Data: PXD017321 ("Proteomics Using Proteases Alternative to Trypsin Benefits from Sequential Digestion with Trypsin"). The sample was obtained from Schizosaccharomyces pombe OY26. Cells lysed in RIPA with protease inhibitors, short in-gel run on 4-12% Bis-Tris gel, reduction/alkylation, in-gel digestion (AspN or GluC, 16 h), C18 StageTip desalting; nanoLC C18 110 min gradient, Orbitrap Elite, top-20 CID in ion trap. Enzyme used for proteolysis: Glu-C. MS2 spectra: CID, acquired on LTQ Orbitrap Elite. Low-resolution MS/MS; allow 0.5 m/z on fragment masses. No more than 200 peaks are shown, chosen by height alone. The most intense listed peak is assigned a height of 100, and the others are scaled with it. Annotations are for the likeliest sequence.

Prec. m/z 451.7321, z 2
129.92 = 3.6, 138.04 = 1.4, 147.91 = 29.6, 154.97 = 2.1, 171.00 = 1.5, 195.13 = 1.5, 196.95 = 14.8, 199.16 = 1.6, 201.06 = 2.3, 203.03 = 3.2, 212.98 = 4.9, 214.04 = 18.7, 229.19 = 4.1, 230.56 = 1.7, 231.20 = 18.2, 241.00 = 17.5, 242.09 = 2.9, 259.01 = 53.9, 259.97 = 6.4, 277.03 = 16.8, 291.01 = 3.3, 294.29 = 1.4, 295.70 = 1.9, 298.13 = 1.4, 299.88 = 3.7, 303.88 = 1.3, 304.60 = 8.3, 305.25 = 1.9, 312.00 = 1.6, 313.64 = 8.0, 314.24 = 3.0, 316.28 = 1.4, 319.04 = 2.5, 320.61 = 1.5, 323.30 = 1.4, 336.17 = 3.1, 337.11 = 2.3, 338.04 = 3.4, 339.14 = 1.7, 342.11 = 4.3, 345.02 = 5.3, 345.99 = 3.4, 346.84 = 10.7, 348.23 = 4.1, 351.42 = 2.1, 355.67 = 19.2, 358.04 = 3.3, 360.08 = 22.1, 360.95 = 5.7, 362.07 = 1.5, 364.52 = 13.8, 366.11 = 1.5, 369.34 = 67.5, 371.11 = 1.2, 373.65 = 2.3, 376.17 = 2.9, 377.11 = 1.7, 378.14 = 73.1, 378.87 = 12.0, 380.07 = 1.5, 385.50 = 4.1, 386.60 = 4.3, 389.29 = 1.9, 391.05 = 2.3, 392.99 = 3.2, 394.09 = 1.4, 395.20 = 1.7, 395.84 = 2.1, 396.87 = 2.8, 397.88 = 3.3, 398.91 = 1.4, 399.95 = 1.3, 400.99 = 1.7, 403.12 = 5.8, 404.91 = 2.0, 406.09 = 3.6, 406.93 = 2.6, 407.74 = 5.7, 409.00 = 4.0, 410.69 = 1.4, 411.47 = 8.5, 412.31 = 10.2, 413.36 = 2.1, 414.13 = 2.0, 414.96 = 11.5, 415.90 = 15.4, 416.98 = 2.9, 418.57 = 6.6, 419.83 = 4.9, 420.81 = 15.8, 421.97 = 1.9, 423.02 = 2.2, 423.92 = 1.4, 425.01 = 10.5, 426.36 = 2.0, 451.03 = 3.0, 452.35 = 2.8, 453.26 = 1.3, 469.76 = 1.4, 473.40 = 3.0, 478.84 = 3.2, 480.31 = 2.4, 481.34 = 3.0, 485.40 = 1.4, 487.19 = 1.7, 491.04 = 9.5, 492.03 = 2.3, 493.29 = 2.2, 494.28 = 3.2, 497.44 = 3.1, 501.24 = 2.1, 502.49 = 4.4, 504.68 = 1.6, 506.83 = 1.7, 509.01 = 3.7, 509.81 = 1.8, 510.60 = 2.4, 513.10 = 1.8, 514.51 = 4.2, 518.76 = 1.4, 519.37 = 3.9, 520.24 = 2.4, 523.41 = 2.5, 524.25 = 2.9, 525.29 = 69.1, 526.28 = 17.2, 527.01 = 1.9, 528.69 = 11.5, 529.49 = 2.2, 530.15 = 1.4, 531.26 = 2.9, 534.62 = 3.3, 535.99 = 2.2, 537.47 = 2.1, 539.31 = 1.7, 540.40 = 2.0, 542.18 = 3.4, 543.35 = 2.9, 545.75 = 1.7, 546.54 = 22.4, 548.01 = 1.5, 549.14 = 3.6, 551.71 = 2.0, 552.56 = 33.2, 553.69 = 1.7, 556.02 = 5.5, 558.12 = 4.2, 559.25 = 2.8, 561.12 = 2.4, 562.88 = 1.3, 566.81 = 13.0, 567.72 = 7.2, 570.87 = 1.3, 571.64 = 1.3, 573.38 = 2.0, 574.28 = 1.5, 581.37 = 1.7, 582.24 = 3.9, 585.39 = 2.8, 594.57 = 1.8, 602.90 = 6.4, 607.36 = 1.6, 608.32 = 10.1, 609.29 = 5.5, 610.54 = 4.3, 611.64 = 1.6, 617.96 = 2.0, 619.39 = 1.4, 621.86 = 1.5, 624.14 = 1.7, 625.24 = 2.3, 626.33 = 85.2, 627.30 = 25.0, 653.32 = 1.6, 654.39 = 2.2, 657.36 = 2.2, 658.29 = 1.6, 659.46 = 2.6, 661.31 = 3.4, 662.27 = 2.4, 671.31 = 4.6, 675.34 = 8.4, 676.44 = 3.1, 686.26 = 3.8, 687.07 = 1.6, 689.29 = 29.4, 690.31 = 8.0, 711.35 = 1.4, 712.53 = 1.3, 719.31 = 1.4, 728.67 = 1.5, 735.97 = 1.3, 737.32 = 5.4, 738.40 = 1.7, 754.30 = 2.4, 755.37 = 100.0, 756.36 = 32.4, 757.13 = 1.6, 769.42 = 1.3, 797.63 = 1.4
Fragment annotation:
  147.91 y1 +E
  277.03 y2 +E
  378.14 y3 +T
  689.29 y6 +PTL
  214.04 b2 +GR
  412.31 b4 +PT
  525.29 b5 +L
  626.33 b6 +T
  313.64 b6^2+
  755.37 b7 +E
  259.01 y2-H2O
  360.08 y3-H2O
  671.31 y6-H2O
  608.32 b6-H2O
  737.32 b7-H2O
  360.95 y3-H2O 13C
  413.36 b4 13C
  526.28 b5 13C
  627.30 b6 13C
  690.31 y6 13C
  738.40 b7-H2O 13C
  756.36 b7 13C
First choice: GRPTLTEE
Reliability: very strong, 99%
Precursor mass error: -1.0 ppm | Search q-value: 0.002 | Protein's organism: Schizosaccharomyces pombe | Neutral mass: 901.450 Da | Order not shown by the fragments: G1-R2, P3-T4